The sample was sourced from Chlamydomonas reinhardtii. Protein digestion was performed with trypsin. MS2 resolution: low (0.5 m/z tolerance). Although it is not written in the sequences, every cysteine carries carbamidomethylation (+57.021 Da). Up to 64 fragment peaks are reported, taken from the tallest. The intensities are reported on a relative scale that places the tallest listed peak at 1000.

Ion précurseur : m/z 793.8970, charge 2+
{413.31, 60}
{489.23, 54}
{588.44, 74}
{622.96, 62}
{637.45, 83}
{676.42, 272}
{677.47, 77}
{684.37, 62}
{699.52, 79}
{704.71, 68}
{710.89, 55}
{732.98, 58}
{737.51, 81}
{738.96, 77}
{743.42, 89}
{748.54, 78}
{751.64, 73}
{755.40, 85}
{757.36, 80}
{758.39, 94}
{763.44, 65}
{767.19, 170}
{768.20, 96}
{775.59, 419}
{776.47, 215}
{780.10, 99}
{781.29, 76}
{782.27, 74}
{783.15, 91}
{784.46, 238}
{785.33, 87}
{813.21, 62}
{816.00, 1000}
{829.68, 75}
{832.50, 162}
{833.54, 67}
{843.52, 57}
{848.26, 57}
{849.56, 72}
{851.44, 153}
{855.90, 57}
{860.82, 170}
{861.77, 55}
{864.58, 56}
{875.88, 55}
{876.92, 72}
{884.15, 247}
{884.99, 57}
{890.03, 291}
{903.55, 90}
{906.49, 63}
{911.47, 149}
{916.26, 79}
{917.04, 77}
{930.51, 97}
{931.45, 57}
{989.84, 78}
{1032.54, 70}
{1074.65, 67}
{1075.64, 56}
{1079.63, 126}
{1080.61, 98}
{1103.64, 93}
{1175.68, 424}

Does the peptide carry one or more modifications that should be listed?
No, nothing to report.

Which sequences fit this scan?
LPAMAAEAGVPFDAAR (confidence 99%)

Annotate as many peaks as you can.
b4	413.31
y6	676.42
y6 M+1	677.47
b7	684.37
y15++ or b8-H2O	737.51
b8	755.40
y7-NH3	758.39
y7	775.59
y7 M+1	776.47
y8	832.50
y8 M+1	833.54
y9	903.55
b10	911.47
y10	1032.54
y11	1103.64

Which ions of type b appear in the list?
b4, b7, b8 and b10.

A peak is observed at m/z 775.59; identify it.
m/z 775.59 is assigned as y7, that is, the last 7 residues (VPFDAAR), charge 1+.